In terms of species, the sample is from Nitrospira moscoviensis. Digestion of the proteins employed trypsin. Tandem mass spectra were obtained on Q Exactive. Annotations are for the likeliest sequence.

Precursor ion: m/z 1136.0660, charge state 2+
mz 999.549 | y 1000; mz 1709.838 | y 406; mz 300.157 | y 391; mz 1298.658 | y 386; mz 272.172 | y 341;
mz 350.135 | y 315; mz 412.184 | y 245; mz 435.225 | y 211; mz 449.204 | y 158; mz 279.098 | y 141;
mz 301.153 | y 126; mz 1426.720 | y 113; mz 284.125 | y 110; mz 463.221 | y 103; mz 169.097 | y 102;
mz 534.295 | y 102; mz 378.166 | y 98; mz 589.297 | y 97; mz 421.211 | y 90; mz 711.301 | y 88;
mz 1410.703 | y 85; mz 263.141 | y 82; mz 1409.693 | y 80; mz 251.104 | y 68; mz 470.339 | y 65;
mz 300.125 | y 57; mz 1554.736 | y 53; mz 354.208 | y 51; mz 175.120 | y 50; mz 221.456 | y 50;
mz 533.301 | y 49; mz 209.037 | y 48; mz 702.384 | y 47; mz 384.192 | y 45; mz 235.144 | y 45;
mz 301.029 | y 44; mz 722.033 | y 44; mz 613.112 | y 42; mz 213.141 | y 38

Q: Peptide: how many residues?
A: The peptide has 21 residues.

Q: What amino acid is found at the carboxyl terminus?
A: It is arginine (R).

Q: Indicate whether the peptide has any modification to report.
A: Nope.

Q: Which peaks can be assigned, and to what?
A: PA internal 169.097 | y1 175.120 | YV-28 internal 235.144 | DY-28 internal 251.104 | YV internal 263.141 | y2 272.172 | DY internal 279.098 | PAD internal 284.125 | b3 300.157 | ADY internal 350.135 | DYV internal 378.166 | y3-17 384.192 | PADQ internal 412.184 | a4 435.225 | ADYV internal 449.204 | b4 463.221 | y5 589.297 | y6 702.384 | y9 999.549 | y12 1298.658 | y13-17 1409.693 | y13-17 M+1 1410.703 | y13 1426.720 | y16 1709.838

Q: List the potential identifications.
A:
#1 IADYVPADQPSDPSLLTSEPR (confident, 99%)

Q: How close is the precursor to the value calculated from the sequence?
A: theoretical_mz=1136.0606; error=+4.7 ppm.

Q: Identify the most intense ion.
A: Peak m/z 999.549 -> y9: the last 9 residues (PSLLTSEPR), charge 1+.

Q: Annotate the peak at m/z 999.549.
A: m/z 999.549: y9, the last 9 residues (PSLLTSEPR), charge 1+.